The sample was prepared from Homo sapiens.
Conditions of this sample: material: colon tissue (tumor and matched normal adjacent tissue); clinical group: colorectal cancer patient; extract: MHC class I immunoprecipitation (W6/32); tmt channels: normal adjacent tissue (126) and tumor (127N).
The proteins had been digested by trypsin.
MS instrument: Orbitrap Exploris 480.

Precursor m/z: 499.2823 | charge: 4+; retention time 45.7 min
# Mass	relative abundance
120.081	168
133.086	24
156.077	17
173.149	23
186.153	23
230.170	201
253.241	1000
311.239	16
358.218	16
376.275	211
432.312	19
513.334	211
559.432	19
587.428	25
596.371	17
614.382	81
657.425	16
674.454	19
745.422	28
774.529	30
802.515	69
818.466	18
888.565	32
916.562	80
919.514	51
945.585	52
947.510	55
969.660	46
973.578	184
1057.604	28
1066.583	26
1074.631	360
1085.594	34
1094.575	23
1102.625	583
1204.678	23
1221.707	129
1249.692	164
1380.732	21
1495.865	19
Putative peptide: (tmt)-K(tmt)SQNGEFMTHK(tmt) (confidence 99%)
PTMs: a TMT 6/10/11-plex tag on the N-terminus, a TMT 6/10/11-plex tag on K1 and a TMT 6/10/11-plex tag on K11 | Calculated monoisotopic mass: 1993.1024 Da | Error: -1.1 ppm | Share of listed intensity explained: 62% | Protein match: Caldesmon (CALD1, Q05682) | Protein positions: 492-502 | Taxon: Homo sapiens | Measured neutral mass: 1993.100 Da | Peptide ends: one end was not made by the enzyme | Order not fixed by the main ion series: none
Assignments: 1102.625 (b6); 1074.631 (a6); 513.334 (y2); 376.275 (y1); 230.170 (intact tag); 973.578 (b5); 120.081 (imm F); 1249.692 (b7); 614.382 (y3); 916.562 (b4); 802.515 (b3); 945.585 (a5); 1085.594 (b6-NH3); 888.565 (a4); 774.529 (a3); 745.422 (y4); 587.428 (b1); 1380.732 (b8); 559.432 (a1); 674.454 (b2); 596.371 (y3-H2O)